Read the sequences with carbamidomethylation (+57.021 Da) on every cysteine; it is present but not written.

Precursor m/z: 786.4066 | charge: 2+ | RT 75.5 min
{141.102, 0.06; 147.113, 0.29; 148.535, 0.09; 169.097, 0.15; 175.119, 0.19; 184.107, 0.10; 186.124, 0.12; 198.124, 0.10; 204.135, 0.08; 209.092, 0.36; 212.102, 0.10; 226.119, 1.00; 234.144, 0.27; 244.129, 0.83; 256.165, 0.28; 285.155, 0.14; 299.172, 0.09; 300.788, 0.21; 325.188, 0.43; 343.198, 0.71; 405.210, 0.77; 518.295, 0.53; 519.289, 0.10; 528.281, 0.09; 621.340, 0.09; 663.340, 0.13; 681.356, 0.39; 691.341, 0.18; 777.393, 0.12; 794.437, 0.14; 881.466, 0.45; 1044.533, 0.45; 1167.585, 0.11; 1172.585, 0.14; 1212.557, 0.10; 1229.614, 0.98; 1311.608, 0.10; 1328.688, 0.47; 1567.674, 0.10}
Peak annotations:
- 147.113: y1
- 226.119: b2-H2O
- 234.144: y2
- 244.129: b2
- 285.155: int. VGQ
- 325.188: b3-H2O
- 343.198: b3
- 405.210: y4
- 518.295: y5
- 528.281: b5
- 663.340: y6-H2O
- 681.356: y6
- 691.341: b6
- 777.393: p-H2O^2+
- 794.437: y7
- 881.466: y8
- 1044.533: y9
- 1167.585: b10
- 1172.585: y10
- 1229.614: y11
- 1328.688: y12
Proposed peptides: {"DKVGQYSLYIGNSK": "99%"}
Precursor error: -0.3 ppm
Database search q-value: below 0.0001
Observed mass: 1570.799 Da
Order not shown by the fragments: D1-K2, G11-N12

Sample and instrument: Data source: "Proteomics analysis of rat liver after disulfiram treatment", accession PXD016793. Species of origin: Rattus norvegicus. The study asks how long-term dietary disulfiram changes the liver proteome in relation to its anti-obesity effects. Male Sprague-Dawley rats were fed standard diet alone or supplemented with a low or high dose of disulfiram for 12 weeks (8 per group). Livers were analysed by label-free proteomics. Sample conditions: strain: Sprague-Dawley; material: liver; treatment: disulfiram; dose: 100 mg/kg body weight; medium: standard diet; time: 12 weeks. The protease used was trypsin. Note that the data were acquired on Q Exactive with HCD fragmentation.